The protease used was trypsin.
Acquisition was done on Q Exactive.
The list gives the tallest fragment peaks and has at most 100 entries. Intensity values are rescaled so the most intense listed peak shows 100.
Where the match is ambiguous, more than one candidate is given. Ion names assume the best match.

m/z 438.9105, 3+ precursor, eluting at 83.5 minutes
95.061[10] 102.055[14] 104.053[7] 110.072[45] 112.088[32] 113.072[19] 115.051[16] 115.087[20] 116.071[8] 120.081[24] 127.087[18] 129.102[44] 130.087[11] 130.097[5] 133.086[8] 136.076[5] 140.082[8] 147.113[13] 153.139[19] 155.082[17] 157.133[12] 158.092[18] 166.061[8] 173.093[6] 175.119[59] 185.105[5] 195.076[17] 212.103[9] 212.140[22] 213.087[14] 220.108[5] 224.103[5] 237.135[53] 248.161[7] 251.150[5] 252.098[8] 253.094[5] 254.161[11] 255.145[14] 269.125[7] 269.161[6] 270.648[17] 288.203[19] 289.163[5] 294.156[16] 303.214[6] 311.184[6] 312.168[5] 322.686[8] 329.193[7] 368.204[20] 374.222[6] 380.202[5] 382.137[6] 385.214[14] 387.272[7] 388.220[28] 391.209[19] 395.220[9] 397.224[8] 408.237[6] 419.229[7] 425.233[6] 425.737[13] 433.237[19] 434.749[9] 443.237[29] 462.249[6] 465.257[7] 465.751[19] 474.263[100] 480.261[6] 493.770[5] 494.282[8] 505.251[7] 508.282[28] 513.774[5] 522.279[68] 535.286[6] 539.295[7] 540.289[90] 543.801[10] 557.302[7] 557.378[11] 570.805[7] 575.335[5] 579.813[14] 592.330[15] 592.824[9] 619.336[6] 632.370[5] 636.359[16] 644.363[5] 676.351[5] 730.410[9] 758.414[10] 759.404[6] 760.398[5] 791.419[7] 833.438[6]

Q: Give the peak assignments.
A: y1 +R (175.119); y3 +GP (329.193); y5 +GG (443.237); y6 +P (540.289); y6 2+ (270.648); y8 2+ +PR (397.224); y9 2+ +G (425.737); y10 2+ +P (474.263); b2 +GG (115.051); b3 +P (212.103); b4 +R (368.204); b5 +P (465.257); b6 +G (522.279); b7 +P (619.336); b8 2+ +R (388.220); b11 2+ +PGG (493.770); b13 2+ +GP (570.805); y1-NH3 (158.092); y2-H2O (254.161); y2-NH3 (255.145); y3-H2O (311.184); y3-NH3 (312.168); y9-NH3 (833.438); y10-NH3 2+ (465.751); y11-NH3 2+ (543.801); y12-NH3 2+ (592.330); b6-NH3 (505.251); b8-NH3 (758.414); a6 (494.282); precursor-NH3 3+ (433.237); int GP-CO (127.087); int GP (155.082); int PGGG (269.125); int GPRP (408.237); immonium R-NH3 (112.088)

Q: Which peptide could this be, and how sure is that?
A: GGPRPGPRPGGGPR
Confidence: almost certain

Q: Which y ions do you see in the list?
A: y1, y3, y5, y6, y8, y9 and y10.

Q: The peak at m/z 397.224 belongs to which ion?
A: The peak at m/z 397.224 is the ion y8 2+, which here means the last 8 residues (PRPGGGPR), charge 2+.

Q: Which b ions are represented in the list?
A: b2, b3, b4, b5, b6, b7, b8, b11 and b13.

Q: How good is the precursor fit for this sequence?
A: The calculated m/z is 438.9094, so the error is +2.4 ppm.